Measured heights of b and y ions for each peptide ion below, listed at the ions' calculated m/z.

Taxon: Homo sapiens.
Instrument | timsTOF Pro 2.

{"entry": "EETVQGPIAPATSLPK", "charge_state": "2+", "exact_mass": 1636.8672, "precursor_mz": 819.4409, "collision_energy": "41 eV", "MZ": [1278.742,1179.673,1051.615,994.593,925.463,854.425,784.456,741.341,713.419,644.289,616.366,587.267,545.329,459.209,444.282,244.166], "intensity": [46,97,71,31,72,28,20,61,100,35,52,59,63,74,64,35], "label": ["y13","y12","y11","y10","b9","b8","y8","b7","y7","b6","y6","b5","y5","b4","y4","y2"]}

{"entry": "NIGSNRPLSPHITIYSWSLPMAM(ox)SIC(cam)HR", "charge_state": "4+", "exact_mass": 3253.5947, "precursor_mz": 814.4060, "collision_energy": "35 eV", "MZ": [1387.744,1183.110,1173.612,1158.558,1118.490,1069.063,1012.521,984.960,969.005,939.501,890.397,875.965,832.449,796.363,752.846,750.918,672.325,659.807,643.852,616.291,587.310,585.293,559.749,518.780,472.209,410.184], "intensity": [26,8,44,47,45,62,33,37,48,28,67,48,55,35,49,63,93,85,73,76,55,38,100,65,60,76], "label": ["b13","b21^2","b11","y19^2","y9","b19^2","b18^2","y16^2","b17^2","b9","y7","b16^2","b15^2","y13^2","y12^2","b14^2","y5","y11^2","b12^2","y10^2","b11^2","y4","y9^2","b10^2","y3","y6^2"]}

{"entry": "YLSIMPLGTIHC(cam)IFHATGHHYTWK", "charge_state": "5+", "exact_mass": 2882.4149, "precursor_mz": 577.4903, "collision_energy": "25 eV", "MZ": [1138.563,1033.494,829.388,705.364,692.831,608.311,597.303,477.271], "intensity": [55,62,48,87,69,40,48,100], "label": ["y19^2","y17^2","y13^2","b6","y11^2","b5","y4","b4"]}

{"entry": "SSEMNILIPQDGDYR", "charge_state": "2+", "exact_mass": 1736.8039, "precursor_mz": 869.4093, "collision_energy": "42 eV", "MZ": [1303.664,1228.588,1076.537,963.453,888.450,850.369,775.365,662.281,549.197,510.231,453.209], "intensity": [73,6,53,54,32,100,44,56,84,57,88], "label": ["y11","b11","y9","y8","b8","y7","b7","b6","b5","y4","y3"]}

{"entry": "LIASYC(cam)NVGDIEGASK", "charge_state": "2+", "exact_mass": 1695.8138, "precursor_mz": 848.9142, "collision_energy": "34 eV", "MZ": [1470.653,1399.616,1335.625,1206.582,1149.521,1093.498,989.490,978.471,921.450,875.447,776.378,719.357,708.339,604.330,548.308,491.246,385.245,362.203,298.213], "intensity": [42,41,35,66,25,43,35,73,31,100,66,51,20,98,53,79,75,62,85], "label": ["y14","y13","b12","b11","y11","b10","y10","b9","b8","y9","y8","y7","b6","y6","b5","y5","b4","y4","b3"]}

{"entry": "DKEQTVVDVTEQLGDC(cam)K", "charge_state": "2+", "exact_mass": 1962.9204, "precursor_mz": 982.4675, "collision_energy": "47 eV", "MZ": [1244.600,1115.558,1049.493,950.425,849.377,800.415,701.346,592.276,422.170,373.172], "intensity": [47,78,48,55,77,77,50,100,74,55], "label": ["b11","b10","y9","y8","y7","b7","b6","y5","y3","b3"]}

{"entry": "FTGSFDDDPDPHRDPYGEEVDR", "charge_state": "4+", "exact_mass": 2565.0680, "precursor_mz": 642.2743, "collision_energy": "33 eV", "MZ": [1079.464,964.437,841.382,792.856,735.342,704.321,647.299], "intensity": [61,50,61,100,99,65,78], "label": ["y9","y8","y14^2","y13^2","y12^2","y6","y5"]}

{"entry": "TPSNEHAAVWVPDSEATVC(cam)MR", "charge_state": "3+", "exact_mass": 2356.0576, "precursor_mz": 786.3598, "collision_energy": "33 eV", "MZ": [1192.575,1165.498,1093.506,1068.445,953.418,946.445,907.427,866.386,846.398,810.868,808.358,775.361,737.343,666.284,596.791,583.252,547.257,466.190,454.217,404.683], "intensity": [51,37,78,33,28,48,5,48,58,93,54,63,91,51,58,79,100,59,52,81], "label": ["b11","y10","b10","y9","y8","b18^2","b9","y7","y15^2","b15^2","b8","y13^2","y6","b6","b11^2","y10^2","b10^2","y3","b9^2","b8^2"]}